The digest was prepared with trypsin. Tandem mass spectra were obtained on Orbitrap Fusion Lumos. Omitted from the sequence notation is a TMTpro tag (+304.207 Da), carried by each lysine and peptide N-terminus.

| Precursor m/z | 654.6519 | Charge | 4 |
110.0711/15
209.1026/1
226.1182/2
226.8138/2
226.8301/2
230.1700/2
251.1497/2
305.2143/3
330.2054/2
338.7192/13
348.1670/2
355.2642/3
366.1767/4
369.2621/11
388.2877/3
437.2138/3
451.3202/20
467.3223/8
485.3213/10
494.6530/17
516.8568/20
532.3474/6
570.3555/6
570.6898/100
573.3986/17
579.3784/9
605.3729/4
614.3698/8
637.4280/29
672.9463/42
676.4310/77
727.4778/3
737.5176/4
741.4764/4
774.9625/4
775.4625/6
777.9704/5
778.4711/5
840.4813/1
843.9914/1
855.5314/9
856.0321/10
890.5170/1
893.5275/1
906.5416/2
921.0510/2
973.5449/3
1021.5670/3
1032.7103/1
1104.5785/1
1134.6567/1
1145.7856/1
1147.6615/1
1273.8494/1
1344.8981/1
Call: KPVVLQAHLDMVPQK
Assignment confidence: 99%
Runners-up: n/a
PTMs: only the fixed ones
Molecular formula: C101[13C]21H206N24[15N]6O29S
Mass error: -1.1 ppm
Intensity explained: 87%
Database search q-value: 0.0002
Observed mass: 2614.578 Da
Order not shown by the fragments: P2-V3
Identified fragments:
110.0711  immonium H
209.1026  internal-AH
226.1182  internal-PQ
251.1497  internal-HL
305.2143  whole tag
330.2054  y3-NH3++
338.7192  y3++
366.1767  internal-HLD
369.2621  b1++
437.2138  internal-AHLD
451.3202  y1+
467.3223  b3++
494.6530  b8+++
516.8568  b4++
532.3474  b9+++
570.6898  b10+++
573.3986  b5++
579.3784  y2+
614.3698  b11+++
637.4280  b6++
672.9463  b7++
676.4310  y3+
737.5176  b1+
741.4764  b8++
855.5314  b10++
856.0321  b10++ iso1
906.5416  y5+
921.0510  b11++
1021.5670  y6+
1032.7103  b4+
1134.6567  y7+
1145.7856  b5+
1273.8494  b6+